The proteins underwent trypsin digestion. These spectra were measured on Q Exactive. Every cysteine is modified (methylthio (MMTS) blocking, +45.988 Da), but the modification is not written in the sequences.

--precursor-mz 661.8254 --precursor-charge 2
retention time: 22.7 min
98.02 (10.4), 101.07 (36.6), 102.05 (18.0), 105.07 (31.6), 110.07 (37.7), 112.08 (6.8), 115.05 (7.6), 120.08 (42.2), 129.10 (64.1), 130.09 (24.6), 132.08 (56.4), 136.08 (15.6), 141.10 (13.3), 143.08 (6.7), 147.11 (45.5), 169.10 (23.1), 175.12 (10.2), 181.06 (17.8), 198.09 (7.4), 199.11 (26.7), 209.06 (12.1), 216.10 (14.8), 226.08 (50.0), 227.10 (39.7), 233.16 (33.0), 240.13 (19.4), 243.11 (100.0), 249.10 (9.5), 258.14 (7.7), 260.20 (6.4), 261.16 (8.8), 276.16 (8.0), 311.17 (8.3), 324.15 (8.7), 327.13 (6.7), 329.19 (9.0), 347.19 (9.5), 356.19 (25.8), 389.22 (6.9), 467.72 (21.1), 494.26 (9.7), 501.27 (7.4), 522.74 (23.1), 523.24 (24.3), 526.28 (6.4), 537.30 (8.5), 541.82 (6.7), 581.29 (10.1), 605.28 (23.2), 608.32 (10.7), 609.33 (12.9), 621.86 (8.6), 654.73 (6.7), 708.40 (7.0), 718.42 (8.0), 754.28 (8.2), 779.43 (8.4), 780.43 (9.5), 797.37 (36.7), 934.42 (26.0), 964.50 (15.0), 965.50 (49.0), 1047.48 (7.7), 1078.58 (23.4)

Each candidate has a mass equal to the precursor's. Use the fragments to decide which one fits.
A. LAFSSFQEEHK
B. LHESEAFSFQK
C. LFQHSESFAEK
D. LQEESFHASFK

C fits best. A count of matched b and y ions gives 2 for A, 2 for B, 13 for C and 2 for D.

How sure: high
Peak identities:
- immonium Q, 101.07
- immonium E, 102.05
- immonium H, 110.07
- immonium F, 120.08
- y1-H2O+, 129.10
- y1-NH3+, 130.09
- y1+, 147.11
- a2+, 233.16
- y2-H2O+, 258.14
- b2+, 261.16
- y2+, 276.16
- y3-H2O+, 329.19
- y3+, 347.19
- b3+, 389.22
- y8++, 467.72
- y4+, 494.26
- y9-H2O++, 522.74
- y9-NH3++, 523.24
- b4+, 526.28
- y5+, 581.29
- y10++, 605.28
- y7+, 797.37
- y8+, 934.42
- b9+, 1047.48